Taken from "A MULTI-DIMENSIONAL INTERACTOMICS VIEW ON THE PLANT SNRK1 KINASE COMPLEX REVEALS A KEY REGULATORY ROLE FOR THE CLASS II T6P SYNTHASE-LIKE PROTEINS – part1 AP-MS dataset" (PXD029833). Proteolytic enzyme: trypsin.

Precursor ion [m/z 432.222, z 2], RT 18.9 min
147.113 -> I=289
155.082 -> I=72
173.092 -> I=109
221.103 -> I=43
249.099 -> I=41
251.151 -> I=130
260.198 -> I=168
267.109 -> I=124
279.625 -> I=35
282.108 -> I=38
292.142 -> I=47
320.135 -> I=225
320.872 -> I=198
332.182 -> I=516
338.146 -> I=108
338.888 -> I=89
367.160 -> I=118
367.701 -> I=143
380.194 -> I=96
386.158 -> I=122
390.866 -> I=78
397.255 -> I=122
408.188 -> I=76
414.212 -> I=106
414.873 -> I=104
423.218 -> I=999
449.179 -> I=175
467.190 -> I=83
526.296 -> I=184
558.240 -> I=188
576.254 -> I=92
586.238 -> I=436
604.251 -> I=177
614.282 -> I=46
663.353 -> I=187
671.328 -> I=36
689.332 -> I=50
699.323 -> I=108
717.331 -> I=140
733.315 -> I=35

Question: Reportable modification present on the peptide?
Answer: None to report.

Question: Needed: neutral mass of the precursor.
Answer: Take the m/z, subtract 1.00728, multiply what remains by 2, and you get 862.429 Da.

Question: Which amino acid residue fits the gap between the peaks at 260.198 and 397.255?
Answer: For a gap of 137.057, the match is histidine (H), with residue mass 137.059.

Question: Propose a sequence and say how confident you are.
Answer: EAHEHLK (secure)

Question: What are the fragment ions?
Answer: 147.113 is y1, 260.198 is y2, 397.255 is y3, 526.296 is y4, 663.353 is y5, 332.182 is y5++, 367.701 is y6++, 338.146 is b3, 467.190 is b4, 604.251 is b5, 717.331 is b6, 320.135 is b3-H2O, 449.179 is b4-H2O, 586.238 is b5-H2O, 699.323 is b6-H2O, 173.092 is a2, 576.254 is a5, 689.332 is a6, 423.218 is p-H2O++, 249.099 is internal-HE-H2O, 251.151 is internal-HL, 267.109 is internal-HE, 380.194 is internal-EHL

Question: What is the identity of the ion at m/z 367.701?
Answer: m/z 367.701 is assigned as y6++, that is, the last 6 residues (AHEHLK), charge 2+.

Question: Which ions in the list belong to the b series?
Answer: b3, b4, b5 and b6.

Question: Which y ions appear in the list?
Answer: y1, y2, y3, y4, y5 and y6.

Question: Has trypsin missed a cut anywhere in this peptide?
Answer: Zero.